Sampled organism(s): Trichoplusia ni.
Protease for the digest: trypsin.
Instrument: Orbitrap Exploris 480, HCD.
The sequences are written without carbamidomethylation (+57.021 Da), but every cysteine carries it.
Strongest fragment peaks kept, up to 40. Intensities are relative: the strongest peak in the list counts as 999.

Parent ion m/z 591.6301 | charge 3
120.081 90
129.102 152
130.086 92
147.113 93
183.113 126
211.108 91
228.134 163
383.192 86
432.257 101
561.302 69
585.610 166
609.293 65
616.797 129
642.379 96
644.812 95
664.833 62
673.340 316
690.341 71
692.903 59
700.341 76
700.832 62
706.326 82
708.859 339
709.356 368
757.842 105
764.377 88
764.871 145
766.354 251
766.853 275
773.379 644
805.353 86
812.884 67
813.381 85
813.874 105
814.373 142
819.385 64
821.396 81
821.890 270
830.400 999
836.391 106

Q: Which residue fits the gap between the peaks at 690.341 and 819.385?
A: Gap: 129.044 | Match: glutamate (E) | Residue mass: 129.043

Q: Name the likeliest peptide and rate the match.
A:
1) INEAIREQEEEERK: 0.99

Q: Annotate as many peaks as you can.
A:
- 147.113: y1 +K
- 432.257: y3 +ER
- 561.302: y4 +E
- 690.341: y5 +E
- 819.385: y6 +E
- 616.797: y9 2+ +REQ
- 673.340: y10 2+ +I
- 708.859: y11 2+ +A
- 773.379: y12 2+ +E
- 830.400: y13 2+ +N
- 228.134: b2 +IN
- 129.102: y1-H2O
- 130.086: y1-NH3
- 664.833: y10-NH3 2+
- 700.341: y11-NH3 2+
- 764.377: y12-H2O 2+
- 764.871: y12-NH3 2+
- 821.396: y13-H2O 2+
- 821.890: y13-NH3 2+
- 211.108: b2-NH3
- 709.356: y11 2+ M+1

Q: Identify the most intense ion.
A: The ion y13 2+ gives the peak at m/z 830.400; it corresponds to the last 13 residues (NEAIREQEEEERK), charge 2+.

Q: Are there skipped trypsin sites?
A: The sequence shows 2: after R6 and R13.